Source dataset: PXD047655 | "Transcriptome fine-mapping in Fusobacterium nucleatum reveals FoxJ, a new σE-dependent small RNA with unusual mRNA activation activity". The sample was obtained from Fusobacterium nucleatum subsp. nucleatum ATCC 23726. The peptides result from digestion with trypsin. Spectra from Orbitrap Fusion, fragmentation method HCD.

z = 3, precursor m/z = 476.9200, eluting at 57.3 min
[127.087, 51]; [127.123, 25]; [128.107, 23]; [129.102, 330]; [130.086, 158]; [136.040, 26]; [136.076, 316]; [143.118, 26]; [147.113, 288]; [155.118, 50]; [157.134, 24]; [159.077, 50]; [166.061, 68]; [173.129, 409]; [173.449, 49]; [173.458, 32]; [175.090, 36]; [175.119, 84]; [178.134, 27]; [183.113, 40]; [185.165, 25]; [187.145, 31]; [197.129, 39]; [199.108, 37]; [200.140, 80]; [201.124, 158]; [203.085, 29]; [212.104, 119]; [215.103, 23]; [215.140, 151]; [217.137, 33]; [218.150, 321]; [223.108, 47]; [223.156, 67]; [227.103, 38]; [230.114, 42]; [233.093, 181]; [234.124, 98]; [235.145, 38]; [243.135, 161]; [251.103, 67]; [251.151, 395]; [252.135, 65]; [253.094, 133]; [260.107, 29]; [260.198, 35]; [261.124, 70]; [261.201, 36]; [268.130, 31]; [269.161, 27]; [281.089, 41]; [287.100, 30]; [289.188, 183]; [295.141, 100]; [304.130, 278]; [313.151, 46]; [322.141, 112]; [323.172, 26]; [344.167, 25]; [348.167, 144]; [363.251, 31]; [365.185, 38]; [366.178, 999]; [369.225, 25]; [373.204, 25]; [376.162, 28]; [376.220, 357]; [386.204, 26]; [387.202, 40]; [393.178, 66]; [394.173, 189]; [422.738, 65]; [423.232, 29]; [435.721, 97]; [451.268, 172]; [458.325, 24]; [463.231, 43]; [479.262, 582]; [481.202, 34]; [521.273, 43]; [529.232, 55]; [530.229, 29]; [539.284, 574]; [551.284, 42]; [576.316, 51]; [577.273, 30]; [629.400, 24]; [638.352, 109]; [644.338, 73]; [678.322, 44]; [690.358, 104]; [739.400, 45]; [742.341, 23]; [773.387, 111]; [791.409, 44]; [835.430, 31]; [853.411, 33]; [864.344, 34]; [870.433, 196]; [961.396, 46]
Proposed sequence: LHDIPNTVYSAAK (high)
Modified residues: none; Formula: C64H101N17O20; Precursor error: -1.9 ppm; Matched intensity: 67%; Backbone bonds with an ion: 11 of 12; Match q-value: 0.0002; Species: Fusobacterium nucleatum; Observed mass: 1427.738 Da; Order not shown by the fragments: L1-H2
Fragment assignments: {"147.113": "y1", "218.150": "y2", "289.188": "y3", "376.220": "y4", "539.284": "y5", "638.352": "y6", "739.400": "y7", "251.151": "b2", "366.178": "b3", "479.262": "b4", "576.316": "b5", "690.358": "b6", "791.409": "b7", "129.102": "y1-H2O", "130.086": "y1-NH3", "200.140": "y2-H2O", "201.124": "y2-NH3", "521.273": "y5-H2O", "835.430": "y8-H2O", "348.167": "b3-H2O", "387.202": "b7-H2O²⁺", "223.156": "a2", "451.268": "a4", "159.077": "int SA", "212.104": "int PN", "223.108": "int YS-CO", "230.114": "int SAA", "233.093": "int YS-H2O", "251.103": "int YS", "253.094": "int HD", "295.141": "int PNT-H2O", "304.130": "int YSA-H2O", "313.151": "int PNT", "322.141": "int YSA", "393.178": "int YSAA", "463.231": "int HDIP", "136.076": "imm(Y)"}